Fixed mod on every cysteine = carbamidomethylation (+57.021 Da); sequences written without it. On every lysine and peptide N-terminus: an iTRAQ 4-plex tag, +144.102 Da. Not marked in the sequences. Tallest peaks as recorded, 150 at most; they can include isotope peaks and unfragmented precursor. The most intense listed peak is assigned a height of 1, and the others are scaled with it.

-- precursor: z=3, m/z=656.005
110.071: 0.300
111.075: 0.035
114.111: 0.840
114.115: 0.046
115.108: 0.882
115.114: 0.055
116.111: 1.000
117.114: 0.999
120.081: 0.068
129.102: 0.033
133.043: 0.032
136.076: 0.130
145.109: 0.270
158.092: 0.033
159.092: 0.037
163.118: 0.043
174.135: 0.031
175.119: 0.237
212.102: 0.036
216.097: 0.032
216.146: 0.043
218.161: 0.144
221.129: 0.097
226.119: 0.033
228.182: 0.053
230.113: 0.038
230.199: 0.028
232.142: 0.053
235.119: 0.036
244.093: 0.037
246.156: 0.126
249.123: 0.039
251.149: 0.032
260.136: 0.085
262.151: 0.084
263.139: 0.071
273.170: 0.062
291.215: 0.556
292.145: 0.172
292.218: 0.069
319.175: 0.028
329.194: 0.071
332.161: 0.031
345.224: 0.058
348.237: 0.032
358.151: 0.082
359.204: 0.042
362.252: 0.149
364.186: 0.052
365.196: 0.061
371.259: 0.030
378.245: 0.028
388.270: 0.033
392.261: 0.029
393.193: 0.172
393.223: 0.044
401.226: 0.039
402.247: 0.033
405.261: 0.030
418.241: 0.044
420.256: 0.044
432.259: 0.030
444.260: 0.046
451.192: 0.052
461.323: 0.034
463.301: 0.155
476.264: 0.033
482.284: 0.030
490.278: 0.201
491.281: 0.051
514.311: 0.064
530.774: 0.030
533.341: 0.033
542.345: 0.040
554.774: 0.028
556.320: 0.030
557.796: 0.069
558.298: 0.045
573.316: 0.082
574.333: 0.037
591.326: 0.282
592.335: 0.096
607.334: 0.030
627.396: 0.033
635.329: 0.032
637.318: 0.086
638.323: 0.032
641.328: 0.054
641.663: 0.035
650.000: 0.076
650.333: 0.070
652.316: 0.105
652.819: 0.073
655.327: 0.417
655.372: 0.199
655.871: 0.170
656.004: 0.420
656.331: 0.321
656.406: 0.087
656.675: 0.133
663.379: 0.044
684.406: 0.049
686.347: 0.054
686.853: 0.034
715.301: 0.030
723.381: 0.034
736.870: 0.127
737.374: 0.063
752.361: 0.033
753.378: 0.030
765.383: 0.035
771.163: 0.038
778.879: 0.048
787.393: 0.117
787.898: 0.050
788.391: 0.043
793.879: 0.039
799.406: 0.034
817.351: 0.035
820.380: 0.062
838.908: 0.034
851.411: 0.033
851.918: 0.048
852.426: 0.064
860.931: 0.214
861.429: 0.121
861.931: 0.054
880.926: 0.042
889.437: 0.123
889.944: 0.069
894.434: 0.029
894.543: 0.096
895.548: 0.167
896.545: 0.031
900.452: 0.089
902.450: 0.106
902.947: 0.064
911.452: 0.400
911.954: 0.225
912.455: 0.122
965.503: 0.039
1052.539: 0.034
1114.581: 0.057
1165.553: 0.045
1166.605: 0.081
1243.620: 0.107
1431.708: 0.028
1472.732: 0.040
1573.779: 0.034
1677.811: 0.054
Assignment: TFTTQETITNAETAK, carrying a sodium ion in place of a proton (+21.982 Da) at an undetermined site
Conf.: 0.90
Labelled peaks: 291.215 -> y(1); 362.252 -> y(2); 463.301 -> y(3); 799.406 -> y(6); 900.452 -> y(7); 1114.581 -> y(9); 557.796 -> y(9)++; 1243.620 -> y(10); 686.347 -> y(11)++; 1472.732 -> y(12); 736.870 -> y(12)++; 1573.779 -> y(13); 787.393 -> y(13)++; 860.931 -> y(14)++; 246.156 -> b(1); 393.223 -> b(2); 723.381 -> b(5); 852.426 -> b(6); 345.224 -> y(2)-NH3; 778.879 -> y(13)-NH3++; 851.918 -> y(14)-H2O++; 476.264 -> b(3)-H2O; 218.161 -> a(1); 650.000 -> p-H2O+++; 656.004 -> p+++; 120.081 -> Imm-F; 145.109 -> tag ion; 114.111 -> tag reporter; 114.115 -> tag reporter; 115.108 -> tag reporter; 115.114 -> tag reporter; 116.111 -> tag reporter; 117.114 -> tag reporter; 292.218 -> y(1) 13C; 558.298 -> y(9)++ 13C; 650.333 -> p-H2O+++ 13C; 686.853 -> y(11)++ 13C; 737.374 -> y(12)++ 13C; 787.898 -> y(13)++ 13C; 861.429 -> y(14)++ 13C; 861.931 -> y(14)++ 13C2

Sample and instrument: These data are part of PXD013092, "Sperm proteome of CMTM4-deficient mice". In terms of species, the sample is from Mus musculus. Conditions of this sample: material: sperm; itraq mix: Cmtm4 knockout and wild type. Proteins were proteolysed with trypsin. MS/MS acquired on Q Exactive.